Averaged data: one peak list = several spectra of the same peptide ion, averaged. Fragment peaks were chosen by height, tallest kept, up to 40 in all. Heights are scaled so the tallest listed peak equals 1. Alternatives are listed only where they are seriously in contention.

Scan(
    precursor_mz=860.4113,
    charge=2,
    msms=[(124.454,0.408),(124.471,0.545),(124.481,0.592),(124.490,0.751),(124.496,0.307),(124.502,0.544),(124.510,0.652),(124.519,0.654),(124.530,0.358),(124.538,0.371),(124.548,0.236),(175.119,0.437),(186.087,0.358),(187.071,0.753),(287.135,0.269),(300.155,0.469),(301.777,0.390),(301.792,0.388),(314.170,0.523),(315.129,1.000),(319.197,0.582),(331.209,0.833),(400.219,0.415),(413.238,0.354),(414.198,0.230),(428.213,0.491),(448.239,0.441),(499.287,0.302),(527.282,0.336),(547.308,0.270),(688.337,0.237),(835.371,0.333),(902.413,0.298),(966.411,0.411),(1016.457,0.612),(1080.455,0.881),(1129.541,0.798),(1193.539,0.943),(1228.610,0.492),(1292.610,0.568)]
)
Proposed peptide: GAGEIVLNMM(ox)NQDGVR
Match confidence: 0.95
Mods: oxidation on M10 | Formula: C69H118N22O25S2 | Explained intensity: 57% | From protein: Imidazole glycerol phosphate synthase subunit HisF (hisF, P60664) | Residues: 170-185 | Residues whose order the peaks leave open: G1-G3, N11-D13, G14-V15
Peak annotations: y1 (175.119) | y3 (331.209) | y6 (688.337) | y7 (835.371) | y8 (966.411) | y9 (1080.455) | y10 (1193.539) | y11 (1292.610) | b3 (186.087) | b4 (315.129) | b5 (428.213) | b6 (527.282) | y8-CH4SO (902.413) | y9-CH4SO (1016.457) | y10-CH4SO (1129.541) | y11-CH4SO (1228.610) | a4 (287.135) | a5 (400.219) | a6 (499.287) | int(GE) (187.071) | int(GEI) (300.155)

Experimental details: Biological source: Escherichia coli. The method of fragmentation was HCD.